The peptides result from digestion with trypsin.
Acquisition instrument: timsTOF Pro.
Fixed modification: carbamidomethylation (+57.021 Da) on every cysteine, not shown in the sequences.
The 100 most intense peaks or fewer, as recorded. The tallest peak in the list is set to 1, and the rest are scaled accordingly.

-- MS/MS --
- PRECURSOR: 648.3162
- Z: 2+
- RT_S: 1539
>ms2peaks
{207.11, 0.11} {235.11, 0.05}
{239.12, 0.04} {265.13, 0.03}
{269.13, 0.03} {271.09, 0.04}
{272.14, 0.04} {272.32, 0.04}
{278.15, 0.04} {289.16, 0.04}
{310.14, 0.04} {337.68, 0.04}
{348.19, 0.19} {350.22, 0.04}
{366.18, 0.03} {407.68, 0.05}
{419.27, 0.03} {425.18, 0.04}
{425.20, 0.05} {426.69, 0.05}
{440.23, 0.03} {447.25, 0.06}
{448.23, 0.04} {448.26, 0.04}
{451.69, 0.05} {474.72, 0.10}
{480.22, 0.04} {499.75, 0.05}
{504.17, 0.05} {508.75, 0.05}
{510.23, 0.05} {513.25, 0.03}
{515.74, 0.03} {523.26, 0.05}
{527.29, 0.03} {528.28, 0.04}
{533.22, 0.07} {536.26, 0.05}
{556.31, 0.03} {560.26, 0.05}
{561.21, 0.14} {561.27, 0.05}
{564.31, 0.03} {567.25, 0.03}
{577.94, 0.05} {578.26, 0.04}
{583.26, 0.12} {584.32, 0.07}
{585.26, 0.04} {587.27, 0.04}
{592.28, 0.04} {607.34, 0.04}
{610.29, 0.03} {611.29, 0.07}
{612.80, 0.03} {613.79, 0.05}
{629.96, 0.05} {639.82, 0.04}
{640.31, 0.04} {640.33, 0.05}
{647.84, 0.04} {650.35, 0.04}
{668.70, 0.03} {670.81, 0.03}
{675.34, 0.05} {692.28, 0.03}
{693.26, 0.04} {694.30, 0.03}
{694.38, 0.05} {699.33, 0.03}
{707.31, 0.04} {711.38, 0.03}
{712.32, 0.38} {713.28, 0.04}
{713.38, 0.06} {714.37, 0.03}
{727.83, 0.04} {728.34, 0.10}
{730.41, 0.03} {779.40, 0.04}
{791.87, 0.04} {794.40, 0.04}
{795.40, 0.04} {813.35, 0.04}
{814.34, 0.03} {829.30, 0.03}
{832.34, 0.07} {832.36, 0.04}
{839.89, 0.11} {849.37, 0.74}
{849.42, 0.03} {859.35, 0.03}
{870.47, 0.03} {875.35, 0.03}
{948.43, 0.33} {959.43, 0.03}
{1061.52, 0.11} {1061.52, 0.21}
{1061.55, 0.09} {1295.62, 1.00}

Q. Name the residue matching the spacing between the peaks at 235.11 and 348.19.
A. The spacing of 113.08 matches leucine or isoleucine (L/I), whose residue mass is 113.08.

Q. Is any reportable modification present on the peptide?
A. No.

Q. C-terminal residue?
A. R = arginine.

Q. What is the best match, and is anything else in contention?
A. AYLVHEYMNR (confidence 99%)

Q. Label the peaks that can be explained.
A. {"235.11": "b2", "272.14": "y2-NH3", "289.16": "y2", "348.19": "b3", "350.22": "internal LVH", "366.18": "internal VHE", "419.27": "a4", "425.18": "y6 2+", "447.25": "b4", "474.72": "y7 2+", "561.21": "internal HEYM", "561.27": "b9 2+", "583.26": "y4", "584.32": "b5", "612.80": "y9 2+", "694.30": "y5-H2O", "712.32": "y5", "713.38": "b6", "832.34": "y6-NH3", "849.37": "y6", "948.43": "y7", "1061.52": "y8", "1295.62": "p"}

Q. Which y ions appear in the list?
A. y2, y4, y5, y6, y7, y8 and y9.

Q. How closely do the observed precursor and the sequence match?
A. Theoretical m/z = 648.3137, thus error = +3.9 ppm.

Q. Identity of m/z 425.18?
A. Peak at m/z 425.18, assigned y6 2+: the last 6 residues (HEYMNR), charge 2+.